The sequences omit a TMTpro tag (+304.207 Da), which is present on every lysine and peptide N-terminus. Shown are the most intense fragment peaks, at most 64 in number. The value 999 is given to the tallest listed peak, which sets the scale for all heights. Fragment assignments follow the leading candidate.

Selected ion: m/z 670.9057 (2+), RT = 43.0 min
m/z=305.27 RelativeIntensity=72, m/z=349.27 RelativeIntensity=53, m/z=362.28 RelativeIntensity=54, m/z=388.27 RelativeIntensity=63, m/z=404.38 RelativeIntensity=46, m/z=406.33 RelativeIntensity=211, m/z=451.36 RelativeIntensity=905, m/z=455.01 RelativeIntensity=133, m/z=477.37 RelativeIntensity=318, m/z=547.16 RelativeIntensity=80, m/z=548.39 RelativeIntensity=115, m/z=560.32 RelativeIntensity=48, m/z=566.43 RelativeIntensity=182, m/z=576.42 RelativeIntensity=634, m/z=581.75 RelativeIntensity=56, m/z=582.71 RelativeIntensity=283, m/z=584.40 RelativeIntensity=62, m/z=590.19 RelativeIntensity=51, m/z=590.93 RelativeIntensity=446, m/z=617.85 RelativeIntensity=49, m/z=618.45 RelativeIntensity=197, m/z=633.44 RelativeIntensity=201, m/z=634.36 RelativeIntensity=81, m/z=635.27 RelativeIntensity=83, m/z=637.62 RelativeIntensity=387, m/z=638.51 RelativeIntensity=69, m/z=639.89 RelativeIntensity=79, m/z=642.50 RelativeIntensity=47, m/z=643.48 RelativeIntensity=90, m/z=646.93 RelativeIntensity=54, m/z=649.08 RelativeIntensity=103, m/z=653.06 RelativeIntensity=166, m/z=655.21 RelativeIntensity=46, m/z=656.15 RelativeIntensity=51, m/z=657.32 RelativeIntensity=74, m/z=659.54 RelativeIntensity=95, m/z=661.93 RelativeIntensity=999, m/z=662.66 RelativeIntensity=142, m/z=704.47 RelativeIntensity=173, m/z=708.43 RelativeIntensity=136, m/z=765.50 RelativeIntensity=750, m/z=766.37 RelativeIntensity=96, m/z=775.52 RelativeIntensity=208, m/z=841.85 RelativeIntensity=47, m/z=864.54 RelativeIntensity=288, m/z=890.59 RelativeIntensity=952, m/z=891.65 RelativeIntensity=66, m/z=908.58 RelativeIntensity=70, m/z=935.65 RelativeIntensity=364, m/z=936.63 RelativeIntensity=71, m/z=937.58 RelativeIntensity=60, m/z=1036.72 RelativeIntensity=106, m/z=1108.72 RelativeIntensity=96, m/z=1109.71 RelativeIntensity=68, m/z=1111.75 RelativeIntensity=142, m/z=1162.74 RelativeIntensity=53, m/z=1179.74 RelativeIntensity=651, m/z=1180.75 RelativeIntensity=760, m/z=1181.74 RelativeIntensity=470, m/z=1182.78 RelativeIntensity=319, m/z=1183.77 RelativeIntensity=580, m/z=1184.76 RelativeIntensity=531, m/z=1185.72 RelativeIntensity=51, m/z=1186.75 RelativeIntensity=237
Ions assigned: 451.36 y1 +K, 566.43 y2 +D, 637.62 y3 +A, 708.43 y4 +A, 765.50 y5 +G, 864.54 y6 +V, 935.65 y7 +A, 406.33 b1 +T, 477.37 b2 +A, 576.42 b3 +V, 633.44 b4 +G, 704.47 b5 +A, 775.52 b6 +A, 890.59 b7 +D, 548.39 a3 or y2-H2O, 661.93 parent-H2O++, 634.36 b4 13C, 638.51 y3 13C, 766.37 y5 13C, 891.65 b7 13C, 936.63 y7 13C
Suggested sequence: TAVGAADK (99%)
Modified residues: only the fixed ones
Calculated mass: 1339.7957 Da
Precursor mass error: +0.9 ppm
Intensity explained: 51%
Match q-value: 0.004
Stretches of unproven order: none

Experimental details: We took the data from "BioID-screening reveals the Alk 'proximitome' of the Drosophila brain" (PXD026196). Material from Drosophila melanogaster was analysed. Streptavidin pull-down of biotinylated proteins from larval brains, on-bead LysC/trypsin digestion, TMTpro labelling, high-pH reversed-phase fractionation; nanoLC C18 on Orbitrap Fusion Lumos, data-dependent SPS-MS3 reporter quantitation. Experimental condition: material: larval brain; extract: streptavidin pull-down of biotinylated proteins. Enzyme: trypsin. Precursors were fragmented using CID; instrument: Orbitrap Fusion Lumos. Expect fragment mass errors of up to 0.5 m/z.